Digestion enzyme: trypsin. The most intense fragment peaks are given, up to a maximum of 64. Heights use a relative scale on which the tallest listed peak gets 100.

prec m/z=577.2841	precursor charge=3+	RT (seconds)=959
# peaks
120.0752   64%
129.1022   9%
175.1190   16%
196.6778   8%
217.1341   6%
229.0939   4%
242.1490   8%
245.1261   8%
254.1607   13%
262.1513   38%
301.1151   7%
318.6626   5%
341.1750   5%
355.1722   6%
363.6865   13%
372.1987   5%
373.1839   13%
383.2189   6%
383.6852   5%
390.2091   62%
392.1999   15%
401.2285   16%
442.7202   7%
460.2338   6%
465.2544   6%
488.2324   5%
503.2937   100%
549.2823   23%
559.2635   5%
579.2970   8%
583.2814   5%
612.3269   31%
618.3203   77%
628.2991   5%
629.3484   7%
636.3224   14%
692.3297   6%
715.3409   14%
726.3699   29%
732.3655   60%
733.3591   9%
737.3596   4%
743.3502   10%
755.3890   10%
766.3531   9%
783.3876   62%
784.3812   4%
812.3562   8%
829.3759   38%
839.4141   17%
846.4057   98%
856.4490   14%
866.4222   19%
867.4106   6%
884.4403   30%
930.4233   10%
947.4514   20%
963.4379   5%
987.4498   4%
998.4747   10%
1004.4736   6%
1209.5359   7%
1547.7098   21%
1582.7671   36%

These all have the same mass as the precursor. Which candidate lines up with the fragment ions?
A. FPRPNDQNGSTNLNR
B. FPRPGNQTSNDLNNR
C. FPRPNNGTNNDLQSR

FPRPNNGTNNDLQSR, candidate C.

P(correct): 0.99
Labelled peaks:
503.2937,y4
846.4057,y7
618.3203,y5
783.3876,b7
390.2091,y3
732.3655,y6
262.1513,y2
829.3759,y7-NH3
1582.7671,y14
612.3269,b5
884.4403,b8
726.3699,b6
947.4514,y8
866.4222,b8-H2O
401.2285,b3
175.1190,y1
392.1999,b7²⁺
636.3224,int. PRPNNG
715.3409,y6-NH3
363.6865,b6²⁺
254.1607,int. PR
373.1839,y3-NH3
998.4747,b9
755.3890,a7
930.4233,y8-NH3
743.3502,y13²⁺
766.3531,b7-NH3
245.1261,b2
242.1490,int. LQ
579.2970,int. PRPNN
1209.5359,b11-H2O
442.7202,b8²⁺
355.1722,b6-NH3²⁺
465.2544,int. PRPN
383.2189,b3-H2O
867.4106,b8-NH3
1004.4736,y9
217.1341,a2
383.6852,b7-NH3²⁺
372.1987,y3-H2O
987.4498,y9-NH3
229.0939,int. NN